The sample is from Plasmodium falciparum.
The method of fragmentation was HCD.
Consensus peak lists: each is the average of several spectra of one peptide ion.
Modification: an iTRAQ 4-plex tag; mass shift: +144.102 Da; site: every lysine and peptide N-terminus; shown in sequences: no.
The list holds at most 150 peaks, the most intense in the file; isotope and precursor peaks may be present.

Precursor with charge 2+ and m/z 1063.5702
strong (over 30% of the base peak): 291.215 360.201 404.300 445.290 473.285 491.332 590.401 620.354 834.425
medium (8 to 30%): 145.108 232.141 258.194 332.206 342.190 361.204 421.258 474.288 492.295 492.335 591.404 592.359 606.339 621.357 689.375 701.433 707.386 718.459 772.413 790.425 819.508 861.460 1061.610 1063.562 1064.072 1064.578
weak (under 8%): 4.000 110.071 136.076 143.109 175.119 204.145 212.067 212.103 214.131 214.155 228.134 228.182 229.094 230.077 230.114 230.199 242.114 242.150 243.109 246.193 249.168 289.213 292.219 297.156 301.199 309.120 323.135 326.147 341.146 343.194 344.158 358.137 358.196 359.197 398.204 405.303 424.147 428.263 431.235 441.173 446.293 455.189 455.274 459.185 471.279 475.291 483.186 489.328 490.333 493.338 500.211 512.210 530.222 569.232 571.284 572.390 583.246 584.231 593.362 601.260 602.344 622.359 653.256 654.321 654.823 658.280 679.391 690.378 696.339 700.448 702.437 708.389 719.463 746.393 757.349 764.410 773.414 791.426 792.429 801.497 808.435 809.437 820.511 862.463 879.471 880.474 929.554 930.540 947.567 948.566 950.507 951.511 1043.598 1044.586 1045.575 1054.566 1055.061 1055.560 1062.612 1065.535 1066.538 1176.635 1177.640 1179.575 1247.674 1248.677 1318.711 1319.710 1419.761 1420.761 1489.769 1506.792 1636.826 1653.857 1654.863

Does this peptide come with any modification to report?
No, there is none to report.

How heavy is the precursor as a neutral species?
Take the m/z, subtract 1.00728, multiply what remains by 2, and you get 2125.126 Da.

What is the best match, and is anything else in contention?
SQIFSTAADNQTQVSIK (0.99)

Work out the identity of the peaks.
- 145.108: intact tag
- 204.145: a1
- 212.103: internal QT-H2O
- 214.155: internal QI-CO
- 228.134: internal QV
- 230.077: internal DN
- 230.114: internal QT
- 232.141: b1
- 242.150: internal QI
- 243.109: internal NQ
- 291.215: y1
- 292.219: y1 isotope
- 326.147: internal NQT-H2O
- 332.206: a2
- 342.190: b2-H2O
- 343.194: b2-H2O isotope
- 344.158: internal NQT
- 358.137: internal DNQ
- 360.201: b2
- 361.204: b2 isotope
- 404.300: y2
- 405.303: y2 isotope
- 445.290: a3
- 446.293: a3 isotope
- 455.274: b3-H2O
- 459.185: internal DNQT
- 473.285: b3
- 474.288: b3 isotope
- 475.291: b3 2nd isotope
- 491.332: y3
- 492.335: y3 isotope
- 493.338: y3 2nd isotope
- 572.390: y4-H2O
- 590.401: y4
- 591.404: y4 isotope
- 592.359: a4
- 593.362: a4 isotope
- 602.344: b4-H2O
- 620.354: b4
- 621.357: b4 isotope
- 622.359: b4 2nd isotope
- 679.391: a5
- 689.375: b5-H2O
- 690.378: b5-H2O isotope
- 700.448: y5-H2O
- 701.433: y5-NH3
- 702.437: y5-NH3 isotope
- 707.386: b5
- 708.389: b5 isotope
- 718.459: y5
- 719.463: y5 isotope
- 790.425: b6-H2O
- 791.426: b6-H2O isotope
- 792.429: b6-H2O 2nd isotope
- 801.497: y6-H2O
- 808.435: b6
- 809.437: b6 isotope
- 819.508: y6
- 820.511: y6 isotope
- 861.460: b7-H2O
- 862.463: b7-H2O isotope
- 879.471: b7
- 880.474: b7 isotope
- 929.554: y7-H2O
- 930.540: y7-NH3
- 947.567: y7
- 948.566: y7 isotope
- 950.507: b8
- 951.511: b8 isotope
- 1043.598: y8-H2O
- 1044.586: y8-NH3
- 1045.575: y8-NH3 isotope
- 1054.566: p-H2O^2+
- 1055.061: p-NH3^2+
- 1055.560: p-NH3^2+ isotope
- 1061.610: y8
- 1062.612: y8 isotope
- 1063.562: p^2+
- 1064.072: p^2+ isotope
- 1064.578: p^2+ 2nd isotope
- 1065.535: b9
- 1066.538: b9 isotope
- 1176.635: y9
- 1177.640: y9 isotope
- 1179.575: b10
- 1247.674: y10
- 1248.677: y10 isotope
- 1318.711: y11
- 1319.710: y11 isotope
- 1419.761: y12
- 1420.761: y12 isotope
- 1489.769: y13-NH3
- 1506.792: y13
- 1636.826: y14-NH3
- 1653.857: y14
- 1654.863: y14 isotope